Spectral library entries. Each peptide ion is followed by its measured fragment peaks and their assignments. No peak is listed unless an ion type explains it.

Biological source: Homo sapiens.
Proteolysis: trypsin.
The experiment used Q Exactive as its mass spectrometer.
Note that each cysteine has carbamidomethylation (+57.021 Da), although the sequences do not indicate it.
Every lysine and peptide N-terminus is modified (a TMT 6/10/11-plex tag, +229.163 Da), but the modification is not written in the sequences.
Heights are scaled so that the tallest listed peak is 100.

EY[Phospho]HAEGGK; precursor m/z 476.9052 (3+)
490.323   100% y3
370.156   73% b3^2
619.364   45% y4
739.304   37% b3
711.309   29% a3
405.674   20% b4^2
470.197   16% b5^2
433.302   15% y2
359.217   8% b1
230.170   5% intact tag
110.072   4% immonium H
Estimated confidence: 95%

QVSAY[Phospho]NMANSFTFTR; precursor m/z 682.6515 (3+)
972.442   100% b6
872.426   68% y7
943.462   57% y8
615.370   47% b4
758.383   29% y6
858.401   25% b5
671.349   22% y5
926.435   22% y8-NH3
544.334   17% b3
524.282   16% y4
457.301   11% b2
1074.501   11% y9
216.042   10% immonium Y(ph)
358.080   8% internal Y[Phospho]N
597.358   7% b4-H2O
429.117   4% internal AY[Phospho]N
423.235   4% y3
358.233   3% b1
587.374   3% a4
175.119   2% y1
104.053   2% immonium M
276.167   2% y2
315.074   1% internal AY[Phospho]
202.082   1% internal NS
406.209   1% y3-NH3
Estimated confidence: 99%

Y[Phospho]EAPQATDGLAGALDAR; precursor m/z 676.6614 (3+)
673.283   100% b3
602.325   79% y6
673.362   62% y7
898.391   47% b5
843.463   20% y9
246.156   17% y2
602.247   13% b2
545.304   10% y5
226.118   5% internal PQ
274.103   5% internal TDG
175.119   2% y1
173.092   1% internal AT
Estimated confidence: 99%